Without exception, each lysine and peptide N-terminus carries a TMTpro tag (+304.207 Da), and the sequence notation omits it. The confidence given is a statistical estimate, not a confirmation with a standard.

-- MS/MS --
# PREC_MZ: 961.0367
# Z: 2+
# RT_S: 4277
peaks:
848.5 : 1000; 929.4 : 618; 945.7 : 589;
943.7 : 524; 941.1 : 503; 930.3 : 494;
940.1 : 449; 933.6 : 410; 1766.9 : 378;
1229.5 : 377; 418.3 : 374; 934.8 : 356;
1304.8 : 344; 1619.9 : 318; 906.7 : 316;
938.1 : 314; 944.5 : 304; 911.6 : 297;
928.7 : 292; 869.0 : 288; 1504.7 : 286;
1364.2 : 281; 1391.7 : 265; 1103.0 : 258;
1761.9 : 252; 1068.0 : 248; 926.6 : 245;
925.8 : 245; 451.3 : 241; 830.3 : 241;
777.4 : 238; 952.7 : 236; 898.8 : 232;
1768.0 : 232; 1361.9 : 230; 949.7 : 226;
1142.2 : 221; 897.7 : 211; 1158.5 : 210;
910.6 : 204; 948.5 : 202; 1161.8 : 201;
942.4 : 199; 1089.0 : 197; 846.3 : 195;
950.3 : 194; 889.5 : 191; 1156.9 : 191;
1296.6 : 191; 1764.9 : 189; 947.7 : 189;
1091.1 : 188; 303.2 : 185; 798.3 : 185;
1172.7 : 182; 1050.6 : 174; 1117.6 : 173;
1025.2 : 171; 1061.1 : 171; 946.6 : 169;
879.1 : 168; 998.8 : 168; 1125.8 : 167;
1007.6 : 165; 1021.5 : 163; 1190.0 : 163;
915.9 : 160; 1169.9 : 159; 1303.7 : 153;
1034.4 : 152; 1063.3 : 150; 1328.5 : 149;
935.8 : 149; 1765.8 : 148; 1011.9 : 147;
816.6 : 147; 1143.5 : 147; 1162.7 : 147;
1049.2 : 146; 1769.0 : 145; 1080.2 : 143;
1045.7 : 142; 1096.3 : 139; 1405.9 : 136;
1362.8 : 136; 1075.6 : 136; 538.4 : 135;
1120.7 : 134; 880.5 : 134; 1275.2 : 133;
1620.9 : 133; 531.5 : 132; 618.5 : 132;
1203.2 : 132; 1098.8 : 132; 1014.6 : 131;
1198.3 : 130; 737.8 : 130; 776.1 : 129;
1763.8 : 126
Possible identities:
#1 ILSPSIMVSASIDQR - 50%
Measured neutral mass: 1920.059 Da
Identified fragments: 303.2 y(2) | 897.7 b(6)-H2O | 418.3 b(1) or y(3) | 531.5 b(2) or y(4) | 618.5 b(3) or y(5) | 1303.7 y(12) or b(10)

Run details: In terms of species, the sample is from Homo sapiens. The sample: strain: HEK293T; material: cultured cells; extract: AHA-labelled newly synthesized proteins, streptavidin enrichment. The peptides result from digestion with trypsin. Instrument and fragmentation method: Orbitrap Fusion Lumos, CID. Fragment m/z values are accurate only to about 0.5.